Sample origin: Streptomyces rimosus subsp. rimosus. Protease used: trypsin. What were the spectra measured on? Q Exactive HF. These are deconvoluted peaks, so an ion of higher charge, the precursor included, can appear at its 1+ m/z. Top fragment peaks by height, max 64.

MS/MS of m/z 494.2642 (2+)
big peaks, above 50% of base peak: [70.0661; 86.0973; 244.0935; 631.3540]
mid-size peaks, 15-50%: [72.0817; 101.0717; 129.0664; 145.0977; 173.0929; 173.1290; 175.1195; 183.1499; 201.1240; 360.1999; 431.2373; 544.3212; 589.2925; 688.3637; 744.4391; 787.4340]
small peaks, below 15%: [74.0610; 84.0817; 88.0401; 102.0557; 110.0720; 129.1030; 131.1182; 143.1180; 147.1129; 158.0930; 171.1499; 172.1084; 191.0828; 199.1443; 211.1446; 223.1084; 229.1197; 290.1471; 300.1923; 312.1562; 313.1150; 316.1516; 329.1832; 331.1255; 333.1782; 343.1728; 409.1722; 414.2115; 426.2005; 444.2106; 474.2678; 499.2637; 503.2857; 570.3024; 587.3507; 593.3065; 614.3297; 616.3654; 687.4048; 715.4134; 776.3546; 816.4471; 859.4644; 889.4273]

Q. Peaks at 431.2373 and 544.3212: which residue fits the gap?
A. Difference 113.0839, in line with leucine or isoleucine (L/I) (residue mass 113.0841).

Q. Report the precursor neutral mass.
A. That works out to 986.514 Da: (m/z − 1.00728) × 2.

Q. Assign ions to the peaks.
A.
631.35 → y6+
86.10 → immonium L/I
244.09 → b3+
201.12 → internal LS
173.13 → internal LS-CO
431.24 → y4+
129.07 → b2+
544.32 → y5+
101.07 → a2+
175.12 → y1+
360.20 → y3+
744.44 → y7+
859.46 → y8+
329.18 → internal SLAG
414.21 → y4-NH3+
343.17 → y3-NH3+
158.09 → y1-NH3+
229.12 → internal DL
88.04 → immonium D
426.20 → b5-H2O+
444.21 → b5+
316.15 → internal DLS
614.33 → y6-NH3+

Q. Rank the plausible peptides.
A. GADLSLAGQR
Estimated confidence: 99%

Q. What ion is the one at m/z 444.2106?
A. m/z 444.2106 is due to b5+, that is, the first 5 residues (GADLS), charge 1+.

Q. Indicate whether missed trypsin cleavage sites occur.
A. Missed cleavages: none.

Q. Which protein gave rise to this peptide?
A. D-glycero-alpha-D-manno-heptose 1-phosphate guanylyltransferase (hddC2, A0ABY3ZGF4), residues 492 to 501.

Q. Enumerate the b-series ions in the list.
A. b2, b3 and b5.